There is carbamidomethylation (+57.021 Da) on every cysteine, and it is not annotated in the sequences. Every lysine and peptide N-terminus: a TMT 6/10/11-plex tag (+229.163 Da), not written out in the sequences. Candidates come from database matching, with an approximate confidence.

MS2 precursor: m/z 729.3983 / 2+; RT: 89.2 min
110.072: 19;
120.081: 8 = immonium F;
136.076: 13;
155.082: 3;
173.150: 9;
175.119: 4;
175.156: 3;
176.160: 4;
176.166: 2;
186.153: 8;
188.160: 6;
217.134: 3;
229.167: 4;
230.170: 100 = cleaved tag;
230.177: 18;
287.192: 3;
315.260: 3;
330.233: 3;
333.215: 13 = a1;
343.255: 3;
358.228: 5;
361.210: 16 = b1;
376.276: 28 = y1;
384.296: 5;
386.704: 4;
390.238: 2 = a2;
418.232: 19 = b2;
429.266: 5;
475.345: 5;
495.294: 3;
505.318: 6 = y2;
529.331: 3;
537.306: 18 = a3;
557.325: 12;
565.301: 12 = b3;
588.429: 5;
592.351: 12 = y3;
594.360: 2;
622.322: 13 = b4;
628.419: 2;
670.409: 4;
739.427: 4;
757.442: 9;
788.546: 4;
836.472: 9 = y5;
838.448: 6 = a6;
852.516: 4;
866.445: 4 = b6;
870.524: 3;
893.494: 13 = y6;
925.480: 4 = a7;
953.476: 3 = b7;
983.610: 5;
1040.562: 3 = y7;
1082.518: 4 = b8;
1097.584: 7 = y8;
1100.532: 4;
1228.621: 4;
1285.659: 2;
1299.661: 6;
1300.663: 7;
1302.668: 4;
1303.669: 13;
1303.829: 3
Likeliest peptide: MGFGPFSEK
Certainty: secure, 99%
Next best: none
PTMs: only the fixed ones | Formula: C62[13C]8H106N12[15N]2O17S | Theoretical neutral mass: 1456.7790 Da | Mass error: +2.1 ppm | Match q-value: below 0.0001 | Species: Homo sapiens | Observed mass: 1456.782 Da | Residues the ladder does not order: P5-F6

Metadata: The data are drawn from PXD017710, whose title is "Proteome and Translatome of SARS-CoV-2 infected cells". Derived from Homo sapiens. Sample details: run type: fraction series; material: cells; fraction: 7. Cleavage enzyme: trypsin. The mass spectrometer used was Q Exactive HF, with HCD as the fragmentation method.